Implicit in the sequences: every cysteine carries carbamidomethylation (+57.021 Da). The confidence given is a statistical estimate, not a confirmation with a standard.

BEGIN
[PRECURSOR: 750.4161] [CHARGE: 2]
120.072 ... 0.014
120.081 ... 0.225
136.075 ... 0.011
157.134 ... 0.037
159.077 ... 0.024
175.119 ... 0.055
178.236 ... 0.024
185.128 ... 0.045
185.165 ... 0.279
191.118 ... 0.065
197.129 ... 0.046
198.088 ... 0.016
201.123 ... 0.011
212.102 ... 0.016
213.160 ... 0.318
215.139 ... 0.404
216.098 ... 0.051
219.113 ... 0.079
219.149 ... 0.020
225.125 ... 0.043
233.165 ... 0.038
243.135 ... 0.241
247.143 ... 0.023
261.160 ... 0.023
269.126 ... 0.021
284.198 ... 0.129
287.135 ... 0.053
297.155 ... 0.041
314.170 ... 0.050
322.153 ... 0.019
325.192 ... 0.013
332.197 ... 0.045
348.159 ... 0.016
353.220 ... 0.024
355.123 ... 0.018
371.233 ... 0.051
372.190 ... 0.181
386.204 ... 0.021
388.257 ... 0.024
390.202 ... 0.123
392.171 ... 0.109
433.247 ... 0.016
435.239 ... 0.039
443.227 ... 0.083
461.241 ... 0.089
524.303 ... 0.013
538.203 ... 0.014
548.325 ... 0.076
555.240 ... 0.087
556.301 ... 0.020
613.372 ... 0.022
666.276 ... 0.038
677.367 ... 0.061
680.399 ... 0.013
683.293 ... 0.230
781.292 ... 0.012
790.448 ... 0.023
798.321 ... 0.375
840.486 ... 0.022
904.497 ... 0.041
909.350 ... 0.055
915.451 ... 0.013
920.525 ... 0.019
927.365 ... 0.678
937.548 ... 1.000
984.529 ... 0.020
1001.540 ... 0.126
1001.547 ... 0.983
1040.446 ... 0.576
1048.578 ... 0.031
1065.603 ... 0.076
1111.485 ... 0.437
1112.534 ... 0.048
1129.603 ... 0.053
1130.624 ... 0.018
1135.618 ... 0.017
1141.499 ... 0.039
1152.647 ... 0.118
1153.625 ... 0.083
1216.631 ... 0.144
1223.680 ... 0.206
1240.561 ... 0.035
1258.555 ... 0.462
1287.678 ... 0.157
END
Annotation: 175.119: y1 +R, 322.153: y2 +M[Oxidation], 435.239: y3 +I, 548.325: y4 +L, 677.367: y5 +E, 790.448: y6 +L, 904.497: y7 +N, 1001.547: y8 +P, 1129.603: y9 +Q, 1216.631: y10 +S, 1287.678: y11 +A, 213.160: b2 +VL, 284.198: b3 +A, 371.233: b4 +S, 1065.603: b10, 613.372: y5-CH4SO, 937.548: y8-CH4SO, 984.529: y8-NH3, 556.301: y9-H2O++, 1152.647: y10-CH4SO, 1223.680: y11-CH4SO, 353.220: b4-H2O, 1048.578: b10-NH3, 185.165: a2, 269.126: ASQ-H2O internal, 287.135: ASQ internal, 680.399: PNLELI internal
Candidates:
1. VLASQPNLELIM[Oxidation]R (very strong, 99%)
PTMs: oxidation on M12; Molecular formula: C65H114N18O20S; Theoretical neutral mass: 1498.8177 Da; Error: -0.1 ppm; Matched intensity: 42%; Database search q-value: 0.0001; Source protein: Nuclear pore complex protein Nup85 (LOC113492237, A0A7E5VAW0); Observed mass: 1498.818 Da

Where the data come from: Species listed for the study: Spodoptera frugiperda and Trichoplusia ni. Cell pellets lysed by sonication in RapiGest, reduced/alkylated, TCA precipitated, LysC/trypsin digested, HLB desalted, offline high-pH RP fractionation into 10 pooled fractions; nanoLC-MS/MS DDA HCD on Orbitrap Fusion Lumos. The sample: strain: High Five; material: cells; extract: tryptic peptides, high pH reversed-phase prefractionated; method: MaxQuant Andromeda peak list, HCD FTMS. The peptides come from proteins digested with trypsin. The peak lists were processed by MaxQuant, which moves fragments of known charge to their 1+ m/z.